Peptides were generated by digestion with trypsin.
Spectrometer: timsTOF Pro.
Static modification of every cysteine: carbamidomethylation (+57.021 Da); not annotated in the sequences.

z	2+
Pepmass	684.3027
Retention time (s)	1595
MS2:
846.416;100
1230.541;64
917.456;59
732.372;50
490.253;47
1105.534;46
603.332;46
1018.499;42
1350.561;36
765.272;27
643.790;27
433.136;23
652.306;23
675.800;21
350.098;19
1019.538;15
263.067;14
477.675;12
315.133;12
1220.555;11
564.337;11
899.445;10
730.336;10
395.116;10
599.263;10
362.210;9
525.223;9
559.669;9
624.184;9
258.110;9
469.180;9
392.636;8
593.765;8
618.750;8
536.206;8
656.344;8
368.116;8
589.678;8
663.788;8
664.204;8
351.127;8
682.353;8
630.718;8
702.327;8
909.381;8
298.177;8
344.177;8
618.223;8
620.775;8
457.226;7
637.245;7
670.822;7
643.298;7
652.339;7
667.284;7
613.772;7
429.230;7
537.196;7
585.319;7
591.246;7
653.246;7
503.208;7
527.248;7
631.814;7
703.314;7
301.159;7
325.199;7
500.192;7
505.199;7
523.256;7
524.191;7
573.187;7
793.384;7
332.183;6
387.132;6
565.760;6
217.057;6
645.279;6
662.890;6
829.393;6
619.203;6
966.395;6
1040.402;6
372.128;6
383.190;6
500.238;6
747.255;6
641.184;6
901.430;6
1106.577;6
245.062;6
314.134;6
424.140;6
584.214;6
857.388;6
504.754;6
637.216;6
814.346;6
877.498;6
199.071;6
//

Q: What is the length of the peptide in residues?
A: 12 residues long.

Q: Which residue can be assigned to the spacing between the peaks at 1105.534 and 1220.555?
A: A difference of 115.021 is observed; it matches aspartate (D), residue mass 115.027.

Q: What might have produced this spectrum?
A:
#1 M[+15.9949]DSTANEIEDVK (99%)

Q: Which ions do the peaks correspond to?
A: b2-CH4SO at 199.07, b2-H2O at 245.06, b2 at 263.07, y3-NH3 at 344.18, b3 at 350.10, b4-H2O at 433.14, int(IEDV) at 457.23, y4 at 490.25, y5-H2O at 585.32, y5 at 603.33, b6-H2O at 618.22, b6-NH3 at 619.20, y6 at 732.37, b7-H2O at 747.26, b7 at 765.27, y7-NH3 at 829.39, y7 at 846.42, y8-H2O at 899.45, y8 at 917.46, y9 at 1018.50, y10 at 1105.53, y11 at 1220.56